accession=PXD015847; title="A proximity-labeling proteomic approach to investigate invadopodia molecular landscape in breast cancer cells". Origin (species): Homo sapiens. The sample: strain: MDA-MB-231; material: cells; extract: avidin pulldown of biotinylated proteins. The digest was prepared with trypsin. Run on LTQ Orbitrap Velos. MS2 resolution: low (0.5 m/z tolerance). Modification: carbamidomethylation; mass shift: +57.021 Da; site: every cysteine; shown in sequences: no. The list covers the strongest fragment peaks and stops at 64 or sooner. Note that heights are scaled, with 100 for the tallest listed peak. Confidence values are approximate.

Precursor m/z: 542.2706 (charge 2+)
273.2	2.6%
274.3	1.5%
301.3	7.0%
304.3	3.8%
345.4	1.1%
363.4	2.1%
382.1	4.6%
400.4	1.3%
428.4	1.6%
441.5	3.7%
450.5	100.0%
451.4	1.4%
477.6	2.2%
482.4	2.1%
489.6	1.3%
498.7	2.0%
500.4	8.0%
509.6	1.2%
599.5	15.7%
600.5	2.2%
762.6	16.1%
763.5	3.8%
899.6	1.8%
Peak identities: 363.4 y3, 500.4 y4, 599.5 y5, 762.6 y6, 450.5 y7^2, 482.4 y4-18, 441.5 y7-18^2, 304.3 b3-18, 600.5 y5 isotope, 763.5 y6 isotope
Proposed sequence: SPHYVHSTR [0.99]
Molecular formula: C47H70N16O14 | Calculated monoisotopic mass: 1082.5257 Da | Bond coverage: 5 of 8 | Species: Homo sapiens | Precursor neutral mass: 1082.527 Da